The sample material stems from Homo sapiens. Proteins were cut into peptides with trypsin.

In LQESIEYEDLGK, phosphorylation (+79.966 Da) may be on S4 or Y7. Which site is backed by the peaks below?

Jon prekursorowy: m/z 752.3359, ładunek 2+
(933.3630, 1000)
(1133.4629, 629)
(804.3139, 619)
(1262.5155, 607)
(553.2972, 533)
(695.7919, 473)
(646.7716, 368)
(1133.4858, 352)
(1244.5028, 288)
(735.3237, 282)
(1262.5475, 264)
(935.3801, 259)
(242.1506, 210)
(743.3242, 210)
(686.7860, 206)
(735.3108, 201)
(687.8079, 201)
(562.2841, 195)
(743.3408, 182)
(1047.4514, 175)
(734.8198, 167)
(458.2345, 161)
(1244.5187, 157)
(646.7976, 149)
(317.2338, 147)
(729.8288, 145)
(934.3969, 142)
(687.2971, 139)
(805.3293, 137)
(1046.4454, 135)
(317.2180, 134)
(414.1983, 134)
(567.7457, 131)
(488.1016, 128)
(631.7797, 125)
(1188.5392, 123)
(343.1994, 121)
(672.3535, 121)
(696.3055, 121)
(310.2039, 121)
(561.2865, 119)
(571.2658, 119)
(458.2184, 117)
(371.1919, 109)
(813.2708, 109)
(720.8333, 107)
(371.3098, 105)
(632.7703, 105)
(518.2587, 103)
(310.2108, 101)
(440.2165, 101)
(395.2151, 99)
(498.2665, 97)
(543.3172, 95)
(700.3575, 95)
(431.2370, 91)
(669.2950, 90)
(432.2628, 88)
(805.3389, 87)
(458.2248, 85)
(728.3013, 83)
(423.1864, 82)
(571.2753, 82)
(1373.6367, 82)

The modification lies on Y7, hence LQESIEY[+79.9663]EDLGK. Take y6 at 804.3139, y7 at 933.3630 and y8 at 1046.4454: this evidence fits Y7 and not S4.

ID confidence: 99%
Ions assigned: [(242.1506, "b2"), (317.2180, "y3"), (343.1994, "a3"), (371.1919, "b3"), (440.2165, "b4-18"), (458.2248, "b4"), (553.2972, "b5-18"), (561.2865, "y5"), (672.3535, "a6"), (686.7860, "y11-18(2+)"), (695.7919, "y11(2+)"), (700.3575, "b6"), (743.3242, "parent-18(2+)"), (804.3139, "y6"), (933.3630, "y7"), (1046.4454, "y8"), (1047.4514, "y8+i"), (1133.4858, "y9"), (1244.5028, "y10-18"), (1262.5155, "y10")]